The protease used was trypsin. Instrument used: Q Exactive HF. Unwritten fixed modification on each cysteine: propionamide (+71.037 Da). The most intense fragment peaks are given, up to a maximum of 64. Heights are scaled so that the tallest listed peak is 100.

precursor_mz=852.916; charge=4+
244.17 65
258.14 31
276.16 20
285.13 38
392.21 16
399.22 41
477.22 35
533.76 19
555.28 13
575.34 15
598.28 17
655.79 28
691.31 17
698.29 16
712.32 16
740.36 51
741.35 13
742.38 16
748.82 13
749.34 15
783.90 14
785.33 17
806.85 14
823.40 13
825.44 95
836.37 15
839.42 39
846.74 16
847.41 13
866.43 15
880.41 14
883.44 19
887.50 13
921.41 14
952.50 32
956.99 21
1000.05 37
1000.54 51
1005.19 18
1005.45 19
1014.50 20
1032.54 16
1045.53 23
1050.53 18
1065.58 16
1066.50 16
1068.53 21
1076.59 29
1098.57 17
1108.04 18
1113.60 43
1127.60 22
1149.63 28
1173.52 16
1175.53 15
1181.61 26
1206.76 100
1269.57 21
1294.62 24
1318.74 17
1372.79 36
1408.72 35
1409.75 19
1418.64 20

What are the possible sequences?
1. FHEFHSPALEDADFDNKPM[+15.9949]VLLVGQYSTGK (good)

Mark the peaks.
285.13 [b2], 392.21 [y4], 477.22 [b8^2], 533.76 [b9^2], 555.28 [y5], 598.28 [b10^2], 655.79 [b11^2], 691.31 [b12^2], 698.29 [b5], 740.36 [y7], 748.82 [b13^2], 785.33 [b6], 839.42 [y8], 952.50 [y9], 956.99 [y17^2], 1014.50 [y18^2], 1065.58 [y10], 1066.50 [b9], 1408.72 [y13]

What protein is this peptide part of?
EH domain-containing protein 1 (EHD1, Q5E9R3), residues 42 to 71 (not unique: other genes encoding it, 1).

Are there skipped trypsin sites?
Missed cleavages: none.

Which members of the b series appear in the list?
b2, b5, b6, b8, b9, b10, b11, b12 and b13.

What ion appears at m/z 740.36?
m/z 740.36, ion y7, the last 7 residues (GQYSTGK), charge 1+.